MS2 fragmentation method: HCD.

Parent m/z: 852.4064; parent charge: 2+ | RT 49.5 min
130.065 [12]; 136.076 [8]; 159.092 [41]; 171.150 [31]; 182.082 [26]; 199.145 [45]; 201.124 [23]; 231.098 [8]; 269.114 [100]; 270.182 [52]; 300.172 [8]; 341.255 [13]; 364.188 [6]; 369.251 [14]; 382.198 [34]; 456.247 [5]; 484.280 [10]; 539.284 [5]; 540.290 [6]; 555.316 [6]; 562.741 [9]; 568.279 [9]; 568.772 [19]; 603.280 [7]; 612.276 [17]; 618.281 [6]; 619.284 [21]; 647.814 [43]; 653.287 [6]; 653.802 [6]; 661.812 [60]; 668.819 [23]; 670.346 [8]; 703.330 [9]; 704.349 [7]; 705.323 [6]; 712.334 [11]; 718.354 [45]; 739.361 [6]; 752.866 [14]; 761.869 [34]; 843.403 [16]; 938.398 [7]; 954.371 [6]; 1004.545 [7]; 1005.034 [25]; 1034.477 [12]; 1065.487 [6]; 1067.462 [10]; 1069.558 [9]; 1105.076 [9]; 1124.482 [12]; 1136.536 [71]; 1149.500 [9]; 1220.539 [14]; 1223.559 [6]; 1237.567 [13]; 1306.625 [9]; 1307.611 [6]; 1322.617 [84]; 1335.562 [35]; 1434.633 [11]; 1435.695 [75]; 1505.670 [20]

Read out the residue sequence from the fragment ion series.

The 2+ precursor ion, m/z 852.4064, has neutral mass 1702.798 Da.

y series, C-terminal residue first, counted from water plus a proton (19.018):
y1 182.082: +163.064 = Y
y2 269.114: +87.032 = S
y3 382.198: +113.084 = L/I
y4 568.279: +186.081 = W
y(n) 1034.477: +466.198 = a gap, left open
y(n) 1149.500: +115.023 = D
y(n) 1220.539: +71.039 = A
y(n) 1335.562: +115.023 = D
y(n) 1434.633: +99.071 = V
y(n) 1505.670: +71.037 = A
Step from the last y ion to MH+: 198.14 = a gap consistent with V + V

b ions, from the N-terminus, starting at a proton (1.007):
b2 199.145: +198.138 = a gap consistent with V + V
b3 270.182: +71.037 = A
b4 369.251: +99.069 = V
b5 484.280: +115.029 = D
b6 555.316: +71.036 = A
b7 670.346: +115.030 = D
b(n) 1136.536: +466.190 = a gap, left open
b(n) 1322.617: +186.081 = W
b(n) 1435.695: +113.078 = L/I
MH+ less water exceeds the last b ion by 250.10, corresponding to maybe S + Y; order not shown

Result: [198.138]AVDAD[466.190]WLSY, incomplete where a mass is shown. Read L as L or I.

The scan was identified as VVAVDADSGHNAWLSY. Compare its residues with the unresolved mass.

198.138 = VV (calculated 198.137)
466.190 = SGHNA (calculated 466.192)
Calculated mass 1702.795 Da; observed 1702.798 Da.

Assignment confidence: firm, 99%
Identified fragments: 136.076 [imm(Y)]; 159.092 [imm(W)]; 171.150 [a2]; 182.082 [y1]; 199.145 [b2]; 201.124 [int(LS)]; 269.114 [y2]; 270.182 [b3]; 300.172 [int(WL)]; 341.255 [a4]; 364.188 [y3-H2O]; 369.251 [b4]; 382.198 [y3]; 484.280 [b5]; 555.316 [b6]; 568.279 [y4]; 568.772 [b12 2+]; 661.812 [b13 2+]; 670.346 [b7]; 718.354 [b14 2+]; 739.361 [b8-H2O]; 752.866 [b15-H2O 2+]; 761.869 [b15 2+]; 843.403 [parent-H2O 2+]; 1034.477 [y9]; 1136.536 [b12]; 1149.500 [y10]; 1220.539 [y11]; 1322.617 [b13]; 1335.562 [y12]; 1434.633 [y13]; 1435.695 [b14]; 1505.670 [y14]